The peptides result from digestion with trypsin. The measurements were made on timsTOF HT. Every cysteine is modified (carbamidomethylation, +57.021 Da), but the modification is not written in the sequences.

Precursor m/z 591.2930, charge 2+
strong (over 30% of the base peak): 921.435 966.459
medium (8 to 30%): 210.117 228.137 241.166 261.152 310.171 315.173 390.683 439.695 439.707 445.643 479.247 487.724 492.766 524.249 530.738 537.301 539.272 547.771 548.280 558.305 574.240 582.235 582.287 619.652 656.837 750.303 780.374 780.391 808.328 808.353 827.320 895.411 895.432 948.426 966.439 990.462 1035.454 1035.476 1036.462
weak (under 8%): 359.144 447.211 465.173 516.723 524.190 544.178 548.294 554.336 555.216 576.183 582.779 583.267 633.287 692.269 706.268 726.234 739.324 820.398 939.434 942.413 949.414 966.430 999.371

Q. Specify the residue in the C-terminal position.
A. Lysine, K.

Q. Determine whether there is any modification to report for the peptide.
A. No, there is none to report.

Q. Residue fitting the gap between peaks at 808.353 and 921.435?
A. The two peaks differ by 113.082; this matches leucine or isoleucine (L/I), residue mass 113.084.

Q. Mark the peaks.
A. 261.152: y2 +NK | 537.301: y4 +YI | 780.391: y6 +QD | 895.411: y7 +D | 966.459: y8 +A | 547.771: y9^2 +K | 808.353: b7 | 921.435: b8 +I | 1035.476: b9 +N | 439.695: y7-NH3^2 | 948.426: y8-H2O | 949.414: y8-NH3 | 539.272: y9-NH3^2 | 582.287: p-H2O^2 | 582.779: p-NH3^2

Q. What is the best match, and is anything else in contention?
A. SKADQDYINK 0.99

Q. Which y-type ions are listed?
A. y2, y4, y6, y7, y8 and y9.

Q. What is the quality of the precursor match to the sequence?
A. Calculated m/z 591.2935 implies an error of -0.8 ppm.